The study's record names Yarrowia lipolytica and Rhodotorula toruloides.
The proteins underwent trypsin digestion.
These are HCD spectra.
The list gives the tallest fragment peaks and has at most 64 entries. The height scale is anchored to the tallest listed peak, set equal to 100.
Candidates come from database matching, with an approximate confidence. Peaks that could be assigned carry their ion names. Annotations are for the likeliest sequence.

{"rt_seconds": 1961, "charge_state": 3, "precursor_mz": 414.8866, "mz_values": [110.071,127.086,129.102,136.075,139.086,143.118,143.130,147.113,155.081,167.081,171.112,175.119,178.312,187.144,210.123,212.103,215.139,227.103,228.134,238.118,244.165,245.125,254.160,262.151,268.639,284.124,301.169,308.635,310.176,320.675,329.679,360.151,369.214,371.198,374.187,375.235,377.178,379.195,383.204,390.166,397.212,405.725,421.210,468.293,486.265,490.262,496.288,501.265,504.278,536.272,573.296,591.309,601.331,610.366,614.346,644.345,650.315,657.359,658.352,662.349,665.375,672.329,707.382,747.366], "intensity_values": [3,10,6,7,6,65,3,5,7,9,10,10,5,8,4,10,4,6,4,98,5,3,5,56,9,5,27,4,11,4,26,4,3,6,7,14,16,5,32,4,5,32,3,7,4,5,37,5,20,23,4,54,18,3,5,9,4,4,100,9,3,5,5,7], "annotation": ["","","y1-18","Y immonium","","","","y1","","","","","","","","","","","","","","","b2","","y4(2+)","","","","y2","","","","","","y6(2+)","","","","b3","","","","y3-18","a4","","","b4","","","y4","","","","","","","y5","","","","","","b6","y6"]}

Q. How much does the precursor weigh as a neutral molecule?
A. The value is 1241.638 Da, the product of (m/z − 1.00728) and 3.

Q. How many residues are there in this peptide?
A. Peptide length = 10 residues.

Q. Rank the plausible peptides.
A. RPEIPNPEYK (secure)

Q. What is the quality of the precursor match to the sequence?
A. The expected m/z is 414.8874, making the error -2.0 ppm.

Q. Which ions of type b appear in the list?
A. b2, b3, b4 and b6.

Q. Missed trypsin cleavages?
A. None.

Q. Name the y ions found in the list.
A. y1, y2, y4, y5 and y6.